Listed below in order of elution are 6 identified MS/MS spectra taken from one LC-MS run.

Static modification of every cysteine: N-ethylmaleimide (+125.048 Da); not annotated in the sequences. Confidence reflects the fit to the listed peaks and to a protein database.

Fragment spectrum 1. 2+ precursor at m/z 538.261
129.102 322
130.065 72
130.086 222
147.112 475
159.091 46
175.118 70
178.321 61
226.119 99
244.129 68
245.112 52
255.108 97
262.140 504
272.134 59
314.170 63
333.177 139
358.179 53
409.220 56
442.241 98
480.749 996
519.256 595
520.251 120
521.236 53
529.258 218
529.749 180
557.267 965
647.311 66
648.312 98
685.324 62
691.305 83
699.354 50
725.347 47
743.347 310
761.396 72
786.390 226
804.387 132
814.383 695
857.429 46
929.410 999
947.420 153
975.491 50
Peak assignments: y1-H2O (129.10), y1-NH3 (130.09), y1 (147.11), imm. W (159.09), y2-H2O (244.13), y2-NH3 (245.11), b2-NH3 (255.11), y2 (262.14), b2 (272.13), y3 (333.18), b4 (442.24), y8^2 (480.75), y4 (519.26), precursor-H2O^2 (529.26), precursor-NH3^2 (529.75), b5 (557.27), y6 (691.31), b6 (743.35), a7 (786.39), y7 (804.39), b7 (814.38), b8 (929.41)
Call: DRLGDWADK
Reliability: high
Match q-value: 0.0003

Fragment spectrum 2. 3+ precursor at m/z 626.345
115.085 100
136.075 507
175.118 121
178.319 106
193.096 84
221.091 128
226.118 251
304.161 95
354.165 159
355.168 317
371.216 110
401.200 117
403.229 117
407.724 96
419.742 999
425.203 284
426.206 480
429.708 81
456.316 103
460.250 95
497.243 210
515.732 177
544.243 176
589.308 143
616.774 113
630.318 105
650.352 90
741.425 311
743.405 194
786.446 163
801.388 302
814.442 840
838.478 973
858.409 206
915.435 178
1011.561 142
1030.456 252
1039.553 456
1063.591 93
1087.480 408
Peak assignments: y1 (175.12), int PQ (226.12), y7^2 (371.22), b8^2 (407.72), y8^2 (419.74), y4 (460.25), b6 (630.32), y7 (741.43), b7 (743.41), a8 (786.45), b8 (814.44), y8 (838.48), a10 (1011.56), b10 (1039.55), y10 (1063.59)
Call: TRPSSTIAPQPPLAPSTR
Reliability: fairly high
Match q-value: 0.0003
Source protein: Serine/threonine-protein kinase (FGENESH: predicted gene_2.244, A0A0K3C6A6)
Protein positions: 74-91

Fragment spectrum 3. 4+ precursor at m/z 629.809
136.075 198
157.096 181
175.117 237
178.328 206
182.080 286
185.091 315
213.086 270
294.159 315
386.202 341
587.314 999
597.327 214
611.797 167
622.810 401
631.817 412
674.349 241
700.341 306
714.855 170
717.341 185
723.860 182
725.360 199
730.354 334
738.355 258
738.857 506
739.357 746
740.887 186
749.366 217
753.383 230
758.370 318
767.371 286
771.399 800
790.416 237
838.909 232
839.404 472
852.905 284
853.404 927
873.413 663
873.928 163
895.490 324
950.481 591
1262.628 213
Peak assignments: int PS-CO (157.10), y1 (175.12), int PS (185.09), int PD (213.09), y5^2 (294.16), y7^2 (386.20), y5 (587.31), b10-H2O^2 (622.81), b10^2 (631.82), y6 (674.35), b5 (700.34), b12-H2O^2 (714.86), b12^2 (723.86), y7-H2O (753.38), b13-H2O^2 (758.37), b13^2 (767.37), y7 (771.40), precursor^3 (839.40), b15^2 (873.41), b7 (950.48), b10 (1262.63)
Call: RIWEDIHPSQPSSPDPSPSLDR
Reliability: fairly high
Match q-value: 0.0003
Source protein: EH domain-containing protein (AAT19DRAFT_15489, A0A2T0A7C4)
Protein positions: 433-454

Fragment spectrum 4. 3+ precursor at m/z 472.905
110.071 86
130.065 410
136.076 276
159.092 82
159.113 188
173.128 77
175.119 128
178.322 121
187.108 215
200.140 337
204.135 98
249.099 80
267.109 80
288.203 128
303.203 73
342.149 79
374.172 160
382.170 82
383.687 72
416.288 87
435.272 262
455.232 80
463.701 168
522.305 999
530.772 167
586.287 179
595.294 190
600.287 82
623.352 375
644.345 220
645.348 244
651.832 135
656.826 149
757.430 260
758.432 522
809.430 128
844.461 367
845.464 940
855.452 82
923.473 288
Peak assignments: imm. H (110.07), imm. W (159.09), y1 (175.12), a2 (200.14), int EH-H2O (249.10), int EH (267.11), y2 (288.20), y3 (435.27), y4 (522.31), y8^2 (530.77), y9-H2O^2 (586.29), y9^2 (595.29), y5 (623.35), y10^2 (651.83), y6 (809.43), y7 (923.47)
Call: NLEHNWTSFLR
Reliability: high
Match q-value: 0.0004

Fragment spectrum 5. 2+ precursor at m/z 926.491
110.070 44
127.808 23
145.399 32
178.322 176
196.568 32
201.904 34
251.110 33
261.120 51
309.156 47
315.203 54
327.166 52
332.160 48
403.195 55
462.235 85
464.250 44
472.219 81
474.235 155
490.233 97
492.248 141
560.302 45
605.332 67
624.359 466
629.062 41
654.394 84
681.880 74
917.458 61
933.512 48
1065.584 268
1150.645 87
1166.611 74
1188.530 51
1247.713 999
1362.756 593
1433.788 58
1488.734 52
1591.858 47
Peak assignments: b2 (261.12), int PASA (327.17), b3 (332.16), a5 (462.24), b5-H2O (472.22), b5 (490.23), y6 (654.39), y13^2 (681.88), y10 (1065.58), y13 (1362.76), y14 (1433.79), y16 (1591.86)
Call: YPASAPVTPAGWPLATPR
Reliability: fairly high
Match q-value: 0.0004

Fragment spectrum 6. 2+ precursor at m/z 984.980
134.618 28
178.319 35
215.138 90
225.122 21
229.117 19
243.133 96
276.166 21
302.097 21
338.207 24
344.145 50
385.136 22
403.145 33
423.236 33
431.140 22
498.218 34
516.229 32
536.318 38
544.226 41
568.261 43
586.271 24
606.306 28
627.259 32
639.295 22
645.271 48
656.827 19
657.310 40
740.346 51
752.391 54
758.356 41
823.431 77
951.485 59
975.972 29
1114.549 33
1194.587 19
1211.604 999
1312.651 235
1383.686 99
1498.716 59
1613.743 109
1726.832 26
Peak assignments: a2 (215.14), b2-H2O (225.12), int ID (229.12), b2 (243.13), y2 (276.17), int DDA (302.10), b3-H2O (338.21), int IDD (344.15), int DDAT (403.15), y3 (423.24), y4 (536.32), b5-H2O (568.26), b5 (586.27), y10^2 (606.31), b6-H2O (639.30), y11^2 (656.83), b6 (657.31), b7-H2O (740.35), y6 (752.39), b7 (758.36), y7 (823.43), y8 (951.49), precursor-H2O^2 (975.97), y9 (1114.55), y10-NH3 (1194.59), y10 (1211.60), y11 (1312.65), y12 (1383.69), y13 (1498.72), y14 (1613.74), y15 (1726.83)
Call: EIIDDATPYQASELFTR
Reliability: high
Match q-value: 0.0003

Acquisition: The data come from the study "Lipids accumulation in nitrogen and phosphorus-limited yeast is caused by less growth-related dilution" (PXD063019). Organisms in this study: Yarrowia lipolytica and Rhodotorula toruloides. Sample conditions: strain: IFO0880; material: cells; method: label-free data-dependent acquisition, Orbitrap Fusion Lumos. enzyme=trypsin. Fragmentation type: HCD.